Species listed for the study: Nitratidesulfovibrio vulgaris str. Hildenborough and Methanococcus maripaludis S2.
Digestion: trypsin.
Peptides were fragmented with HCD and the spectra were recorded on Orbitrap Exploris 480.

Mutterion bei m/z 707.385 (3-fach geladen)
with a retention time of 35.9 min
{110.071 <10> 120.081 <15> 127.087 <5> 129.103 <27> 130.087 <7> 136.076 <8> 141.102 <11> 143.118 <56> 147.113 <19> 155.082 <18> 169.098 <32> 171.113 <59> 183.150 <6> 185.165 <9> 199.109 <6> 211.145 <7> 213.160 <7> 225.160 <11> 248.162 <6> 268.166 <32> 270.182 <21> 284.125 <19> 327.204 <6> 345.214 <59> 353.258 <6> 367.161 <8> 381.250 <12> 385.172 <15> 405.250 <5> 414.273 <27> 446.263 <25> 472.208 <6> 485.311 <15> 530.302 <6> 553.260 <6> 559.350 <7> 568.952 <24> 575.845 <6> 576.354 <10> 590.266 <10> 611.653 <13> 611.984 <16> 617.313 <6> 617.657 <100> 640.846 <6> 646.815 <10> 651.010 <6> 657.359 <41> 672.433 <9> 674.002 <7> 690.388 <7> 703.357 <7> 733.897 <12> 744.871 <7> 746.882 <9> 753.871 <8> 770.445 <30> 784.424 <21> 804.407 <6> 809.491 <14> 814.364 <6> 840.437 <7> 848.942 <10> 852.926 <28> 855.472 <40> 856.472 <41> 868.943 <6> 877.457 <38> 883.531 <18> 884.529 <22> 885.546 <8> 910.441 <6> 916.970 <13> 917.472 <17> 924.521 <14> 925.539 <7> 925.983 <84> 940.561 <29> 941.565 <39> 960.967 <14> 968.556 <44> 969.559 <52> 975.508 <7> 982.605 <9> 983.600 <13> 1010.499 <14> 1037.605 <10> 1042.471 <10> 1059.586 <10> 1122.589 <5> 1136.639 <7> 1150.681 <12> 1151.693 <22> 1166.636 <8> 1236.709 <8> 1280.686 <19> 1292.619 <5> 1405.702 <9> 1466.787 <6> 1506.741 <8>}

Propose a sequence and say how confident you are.
GIVPGETSVNELDHLLTPTK (99%)

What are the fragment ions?
  147.113 y1+
  248.162 y2+
  345.214 y3+
  446.263 y4+
  559.350 y5+
  672.433 y6+
  809.491 y7+
  405.250 y7++
  924.521 y8+
  1037.605 y9+
  1166.636 y10+
  1280.686 y11+
  640.846 y11++
  690.388 y12++
  1466.787 y13+
  733.897 y13++
  784.424 y14++
  848.942 y15++
  877.457 y16++
  925.983 y17++
  617.657 y17+++
  975.508 y18++
  171.113 b2+
  270.182 b3+
  840.437 b9+
  129.103 y1-H2O+
  130.087 y1-NH3+
  327.204 y3-H2O+
  868.943 y16-NH3++
  916.970 y17-H2O++
  917.472 y17-NH3++
  143.118 a2+
  284.125 int. PGE
  385.172 int. PGET
  472.208 int. NELD
  110.071 immonium H
Likely interfering peptide: AREILSAGGIPAVIIGDAPGIK (3+), giving y4+ 414.273, y5+ 485.311, y7+ 657.359, y8+ 770.445, b9+ 855.472, y9+ 883.531, b10+ 968.556, b12+ 1136.639, y12+ 1150.681